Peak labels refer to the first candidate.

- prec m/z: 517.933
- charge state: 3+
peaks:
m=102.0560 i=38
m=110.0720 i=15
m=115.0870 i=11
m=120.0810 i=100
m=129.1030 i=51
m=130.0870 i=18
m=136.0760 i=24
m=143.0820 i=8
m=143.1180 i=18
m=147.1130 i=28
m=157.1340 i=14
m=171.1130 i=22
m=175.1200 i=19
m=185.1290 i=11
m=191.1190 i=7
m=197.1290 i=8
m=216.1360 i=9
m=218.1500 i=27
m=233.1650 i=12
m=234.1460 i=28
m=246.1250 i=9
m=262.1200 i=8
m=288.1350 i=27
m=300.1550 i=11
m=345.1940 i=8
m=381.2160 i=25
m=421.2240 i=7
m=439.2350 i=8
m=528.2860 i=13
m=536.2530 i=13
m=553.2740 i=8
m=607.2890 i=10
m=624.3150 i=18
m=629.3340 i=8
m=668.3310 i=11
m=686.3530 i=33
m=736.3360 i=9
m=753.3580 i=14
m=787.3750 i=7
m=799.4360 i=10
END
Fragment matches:
147.1130	y_1
234.1460	y_2
381.2160	y_3
528.2860	y_4
629.3340	y_5
686.3530	y_6
799.4360	y_7
439.2350	b_3
553.2740	b_4
624.3150	b_5
753.3580	b_6
129.1030	y_1-H2O
130.0870	y_1-NH3
216.1360	y_2-H2O
421.2240	b_3-H2O
536.2530	b_4-NH3
607.2890	b_5-NH3
736.3360	b_6-NH3
143.1180	int. IG-CO
171.1130	int. IG
262.1200	int. FN
300.1550	int. EIG
102.0560	E immonium
120.0810	F immonium
136.0760	Y immonium
Top candidate: KYFNAEIGTFFSK
ID confidence: 99%
Mods: none
Share of listed intensity explained: 73%
Protein match: Alanine--tRNA ligase (ALA1, Q7SHP9)
Protein positions: 484-496
Species: Neurospora crassa
Observed mass: 1550.777 Da
Residues whose order the peaks leave open: K1-F3

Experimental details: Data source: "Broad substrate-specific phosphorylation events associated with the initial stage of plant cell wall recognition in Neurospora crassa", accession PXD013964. The specimen is from Neurospora crassa. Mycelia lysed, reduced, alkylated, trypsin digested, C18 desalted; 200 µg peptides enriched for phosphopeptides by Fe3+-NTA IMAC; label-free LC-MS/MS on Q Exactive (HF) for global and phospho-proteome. Sample conditions: strain: FGSC 2489; genotype: wild type; medium: Vogel's salts, pre-grown on 2% sucrose; treatment: cellobiose; dose: 0.5%; time: 2 minute. The peptides result from digestion with trypsin.